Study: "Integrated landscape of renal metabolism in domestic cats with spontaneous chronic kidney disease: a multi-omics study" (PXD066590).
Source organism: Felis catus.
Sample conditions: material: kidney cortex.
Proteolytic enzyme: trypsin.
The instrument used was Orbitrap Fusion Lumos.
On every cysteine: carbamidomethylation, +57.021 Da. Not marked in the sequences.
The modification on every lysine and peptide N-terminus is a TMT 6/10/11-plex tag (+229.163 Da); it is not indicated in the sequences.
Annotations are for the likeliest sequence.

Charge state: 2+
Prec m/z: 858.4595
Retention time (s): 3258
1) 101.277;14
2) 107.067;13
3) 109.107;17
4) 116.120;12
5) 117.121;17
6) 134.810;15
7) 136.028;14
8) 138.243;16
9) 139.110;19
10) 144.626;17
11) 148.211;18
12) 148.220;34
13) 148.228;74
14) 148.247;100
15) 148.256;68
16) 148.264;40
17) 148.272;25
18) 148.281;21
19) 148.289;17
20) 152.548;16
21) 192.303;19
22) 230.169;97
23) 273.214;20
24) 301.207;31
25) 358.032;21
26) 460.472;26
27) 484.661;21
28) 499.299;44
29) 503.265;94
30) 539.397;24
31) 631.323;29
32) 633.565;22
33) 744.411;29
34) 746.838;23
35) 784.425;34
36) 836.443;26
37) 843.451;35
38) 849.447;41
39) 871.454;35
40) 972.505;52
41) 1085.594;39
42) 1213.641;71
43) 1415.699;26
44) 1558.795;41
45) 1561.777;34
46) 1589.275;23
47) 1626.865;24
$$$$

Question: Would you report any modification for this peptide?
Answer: No.

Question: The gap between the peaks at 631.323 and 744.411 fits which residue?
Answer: The gap equals 113.088 and corresponds to leucine or isoleucine (L/I), which has a residue mass of 113.084.

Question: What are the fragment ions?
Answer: 230.169 cleaved tag, 273.214 a(1), 301.207 b(1), 499.299 y(5), 503.265 b(3), 631.323 b(4), 744.411 b(5), 784.425 y(8), 849.447 parent-H2O++, 871.454 y(9), 972.505 y(10), 1085.594 y(11), 1213.641 y(12), 1415.699 y(14)

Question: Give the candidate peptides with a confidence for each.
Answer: ASDQLTSPSTPLGGR - 99%

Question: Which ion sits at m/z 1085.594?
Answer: Identity of m/z 1085.594: y(11) - the last 11 residues (LTSPSTPLGGR), charge 1+.

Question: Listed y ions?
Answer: y5, y8, y9, y10, y11, y12 and y14.

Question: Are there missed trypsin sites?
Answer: There are none.